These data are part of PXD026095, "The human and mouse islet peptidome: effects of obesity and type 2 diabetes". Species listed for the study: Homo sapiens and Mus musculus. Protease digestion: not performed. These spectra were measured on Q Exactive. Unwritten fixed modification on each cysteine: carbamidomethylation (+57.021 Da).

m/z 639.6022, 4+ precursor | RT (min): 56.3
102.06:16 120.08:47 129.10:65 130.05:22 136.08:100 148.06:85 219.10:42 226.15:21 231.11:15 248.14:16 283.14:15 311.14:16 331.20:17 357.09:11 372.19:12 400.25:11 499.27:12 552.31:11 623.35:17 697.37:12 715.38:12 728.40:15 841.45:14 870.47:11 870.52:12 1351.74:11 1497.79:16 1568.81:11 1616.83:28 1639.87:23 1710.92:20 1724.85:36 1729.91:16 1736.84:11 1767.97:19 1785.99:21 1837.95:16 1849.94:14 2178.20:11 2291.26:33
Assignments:
y1 +E 148.06
y2 +A 219.10
y7 841.45
y13 1497.79
y14 +A 1568.81
y15 +A 1639.87
y16 +A 1710.92
b17 1785.99
y1-H2O 130.05
b3-NH3 372.19
b4-H2O 499.27
b6-NH3 715.38
b14-NH3++ 728.40
b17-H2O 1767.97
a2 248.14
YF-CO internal 283.14
YF internal 311.14
KSLA internal 400.25
immonium E 102.06
immonium F 120.08
immonium Y 136.08
Ranking: {"QFLQKSLAAATGKQELAKYFLAE": 0.90}
Elemental formula: C118H187N29O34; Monoisotopic mass: 2554.3795 Da; Precursor error: +0.1 ppm; Matched intensity: 60%; Backbone bonds with an ion: 8 of 22; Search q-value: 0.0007; Organism: Mus musculus; Observed mass: 2554.380 Da; Residues the ladder does not order: Q1-L7, T11-L16, K18-L21